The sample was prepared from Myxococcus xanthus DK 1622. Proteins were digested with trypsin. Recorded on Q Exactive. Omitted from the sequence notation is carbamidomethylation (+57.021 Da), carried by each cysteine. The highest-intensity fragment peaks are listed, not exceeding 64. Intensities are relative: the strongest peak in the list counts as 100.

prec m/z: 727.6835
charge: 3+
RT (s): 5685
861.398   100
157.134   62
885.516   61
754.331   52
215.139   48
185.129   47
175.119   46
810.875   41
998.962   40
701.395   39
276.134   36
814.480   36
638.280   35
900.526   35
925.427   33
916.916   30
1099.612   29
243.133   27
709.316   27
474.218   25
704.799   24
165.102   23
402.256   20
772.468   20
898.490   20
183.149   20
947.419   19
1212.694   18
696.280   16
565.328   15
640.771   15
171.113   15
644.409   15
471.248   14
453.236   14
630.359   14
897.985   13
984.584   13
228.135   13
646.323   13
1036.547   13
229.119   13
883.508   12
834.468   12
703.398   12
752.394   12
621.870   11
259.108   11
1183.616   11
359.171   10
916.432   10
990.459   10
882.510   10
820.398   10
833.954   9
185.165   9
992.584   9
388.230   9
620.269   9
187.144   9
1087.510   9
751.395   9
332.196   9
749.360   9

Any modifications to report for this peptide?
No reportable modification.

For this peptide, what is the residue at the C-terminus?
Arginine, symbol R.

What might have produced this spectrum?
ALFQTLVQSMDWDEDARR [high]

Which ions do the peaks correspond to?
a2+	157.134
y1+	175.119
b2+	185.129
internal TL-CO	187.144
internal TL	215.139
internal VQ	228.135
internal FQ	276.134
b3+	332.196
y3+	402.256
y7++	474.218
y10++	640.771
y5+	646.323
y11-NH3++	696.280
y11++	704.799
y12++	754.331
y13++	810.875
y14++	861.398
b8-H2O+	883.508
y15-NH3++	916.916
y15++	925.427
y16++	998.962
Another precursor seems to contribute: EIIDVALAEIGGVR (2+, m/z 727.92): b2+ 243.133, y4+ 388.230, b4+ 471.248, y6+ 630.359, y7+ 701.395, y8+ 814.480, y9+ 885.516, y10+ 984.584, y11+ 1099.612, y12+ 1212.694